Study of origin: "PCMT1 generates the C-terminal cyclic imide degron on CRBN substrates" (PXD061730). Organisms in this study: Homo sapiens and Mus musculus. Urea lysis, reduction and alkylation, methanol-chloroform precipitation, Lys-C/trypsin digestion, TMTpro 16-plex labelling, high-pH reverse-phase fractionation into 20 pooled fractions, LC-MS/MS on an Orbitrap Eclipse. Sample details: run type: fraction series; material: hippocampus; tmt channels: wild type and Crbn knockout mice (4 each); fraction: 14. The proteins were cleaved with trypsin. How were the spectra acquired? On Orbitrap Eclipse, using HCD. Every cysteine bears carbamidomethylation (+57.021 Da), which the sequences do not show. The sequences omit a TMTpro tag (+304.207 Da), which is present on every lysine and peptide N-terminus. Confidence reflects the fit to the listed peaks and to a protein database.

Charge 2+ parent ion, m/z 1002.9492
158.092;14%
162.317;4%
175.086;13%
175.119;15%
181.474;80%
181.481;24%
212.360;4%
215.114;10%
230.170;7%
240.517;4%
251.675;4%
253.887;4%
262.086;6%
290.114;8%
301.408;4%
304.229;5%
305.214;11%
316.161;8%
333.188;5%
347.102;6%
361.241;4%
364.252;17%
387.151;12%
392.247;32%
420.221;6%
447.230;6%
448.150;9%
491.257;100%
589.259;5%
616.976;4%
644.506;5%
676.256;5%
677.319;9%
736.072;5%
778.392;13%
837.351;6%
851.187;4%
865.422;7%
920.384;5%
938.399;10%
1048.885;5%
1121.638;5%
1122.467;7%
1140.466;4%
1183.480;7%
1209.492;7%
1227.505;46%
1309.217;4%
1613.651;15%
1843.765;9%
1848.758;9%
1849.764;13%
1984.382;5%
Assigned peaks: 491.257 (y_5) | 1227.505 (y_11) | 392.247 (b_1) | 364.252 (a_1) | 175.119 (y_1) | 1613.651 (y_15) | 158.092 (y_1-NH3) | 778.392 (b_5) | 387.151 (internal PSSD) | 305.214 (cleaved tag) | 215.114 (y_2-NH3) | 938.399 (y_9) | 448.150 (internal TCAD) | 677.319 (y_7) | 316.161 (y_3-NH3) | 290.114 (internal SW[+15.9949]) | 1209.492 (y_11-H2O) | 865.422 (b_6) | 1122.467 (y_10-H2O) | 837.351 (y_8) | 420.221 (y_4) | 347.102 (internal CAD) | 262.086 (internal TC) | 333.188 (y_3) | 676.256 (internal PSSDSW[+15.9949]) | 589.259 (y_6-NH3) | 920.384 (y_9-H2O) | 1140.466 (y_10)
Peptide matches:
1) SPSSDSW[+15.9949]TCADASTGR (prob. 0.90)
Mods: oxidation on W7; Formula: C74[13C]7H126N22[15N]2O33S; Matched intensity: 62%; Cleavages seen: 10 of 15; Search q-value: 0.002; Protein match: ADP-ribosylation factor GTPase-activating protein 1 (Arfgap1, Q9EPJ9); Measured neutral mass: 2003.884 Da; Order not shown by the fragments: P2-D5, A10-D11, T14-G15